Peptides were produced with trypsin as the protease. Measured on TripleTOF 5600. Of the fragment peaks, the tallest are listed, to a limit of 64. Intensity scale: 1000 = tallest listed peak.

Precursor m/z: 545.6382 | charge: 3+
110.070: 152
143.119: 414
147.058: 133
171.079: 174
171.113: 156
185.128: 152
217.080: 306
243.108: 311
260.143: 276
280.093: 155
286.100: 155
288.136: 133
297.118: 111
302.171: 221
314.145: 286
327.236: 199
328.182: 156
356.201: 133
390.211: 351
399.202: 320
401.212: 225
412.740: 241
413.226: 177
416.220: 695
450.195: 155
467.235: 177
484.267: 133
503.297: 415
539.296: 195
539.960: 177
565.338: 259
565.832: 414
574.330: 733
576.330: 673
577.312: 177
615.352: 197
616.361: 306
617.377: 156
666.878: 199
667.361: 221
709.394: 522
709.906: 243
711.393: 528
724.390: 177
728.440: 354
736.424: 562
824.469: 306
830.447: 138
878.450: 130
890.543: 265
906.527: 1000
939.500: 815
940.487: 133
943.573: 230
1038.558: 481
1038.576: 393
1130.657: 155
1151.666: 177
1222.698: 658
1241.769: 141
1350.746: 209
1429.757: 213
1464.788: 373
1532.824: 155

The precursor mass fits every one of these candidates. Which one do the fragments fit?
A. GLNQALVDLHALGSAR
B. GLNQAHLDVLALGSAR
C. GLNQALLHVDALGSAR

A, which is GLNQALVDLHALGSAR.

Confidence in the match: 0.99
Explained peaks: 110.070 imm. H | 143.119 a2 | 171.113 b2 | 185.128 int AL | 243.108 int NQ | 314.145 int NQA | 356.201 y7++ | 390.211 y4 | 412.740 y8++ | 503.297 y5 | 539.960 p-NH3+++ | 574.330 y6 | 576.330 y11++ | 666.878 y13-H2O++ | 667.361 y13-NH3++ | 711.393 y7 | 724.390 y14-NH3++ | 824.469 y8 | 939.500 y9 | 1038.576 y10 | 1151.666 y11 | 1222.698 y12 | 1350.746 y13 | 1464.788 y14